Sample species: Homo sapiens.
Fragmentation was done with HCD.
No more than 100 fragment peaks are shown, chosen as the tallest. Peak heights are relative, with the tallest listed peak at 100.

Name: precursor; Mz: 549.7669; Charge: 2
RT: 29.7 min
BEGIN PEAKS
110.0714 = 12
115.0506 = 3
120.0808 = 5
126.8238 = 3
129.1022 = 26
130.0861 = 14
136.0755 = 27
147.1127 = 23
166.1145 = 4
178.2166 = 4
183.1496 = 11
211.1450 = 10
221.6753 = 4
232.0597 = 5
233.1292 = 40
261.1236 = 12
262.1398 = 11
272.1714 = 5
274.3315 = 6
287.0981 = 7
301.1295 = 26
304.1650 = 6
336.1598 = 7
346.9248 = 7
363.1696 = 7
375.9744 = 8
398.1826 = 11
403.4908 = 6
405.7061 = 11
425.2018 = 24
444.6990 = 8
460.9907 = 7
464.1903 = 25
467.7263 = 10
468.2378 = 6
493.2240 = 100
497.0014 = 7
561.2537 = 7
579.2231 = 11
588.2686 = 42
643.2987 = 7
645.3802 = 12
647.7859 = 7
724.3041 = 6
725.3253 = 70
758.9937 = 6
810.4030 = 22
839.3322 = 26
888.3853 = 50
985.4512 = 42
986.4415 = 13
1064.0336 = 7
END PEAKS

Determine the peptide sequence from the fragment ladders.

In neutral form, the 2+ precursor at m/z 549.7669 has a mass of 1097.519 Da.

Reading the y ions from the C-terminus, with water plus a proton (19.018) as the start:
y1 147.1127: +128.0949 = K
y2 262.1398: +115.0271 = D
y3 425.2018: +163.0620 = Y
y4 588.2686: +163.0668 = Y
y5 725.3253: +137.0567 = H
y6 888.3853: +163.0600 = Y
y7 985.4512: +97.0659 = P
Spacing between the final y ion and MH+: 113.08 = L/I

We match the spectrum to LPYHYYDK, calculated mass 1097.518 Da. Note that the steps do not separate L from I.

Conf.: firm, 99%
Peak assignments: {"y(7)^2": 493.2240, "y(5)": 725.3253, "y(6)": 888.3853, "y(7)": 985.4512, "y(4)": 588.2686, "int(PY-28)": 233.1292, "imm Y": 136.0755, "int(PYHYYD)": 839.3322, "y(1)-18": 129.1022, "int(YH)": 301.1295, "int(YHY)": 464.1903, "y(3)": 425.2018, "y(1)": 147.1127, "y(1)-17": 130.0861, "imm H": 110.0714, "int(PY)": 261.1236, "int(HYYD)": 579.2231, "a(2)": 183.1496, "int(PYH)": 398.1826, "y(2)": 262.1398, "b(2)": 211.1450, "y(6)^2": 444.6990, "y(5)^2": 363.1696, "int(PYHYY)": 724.3041}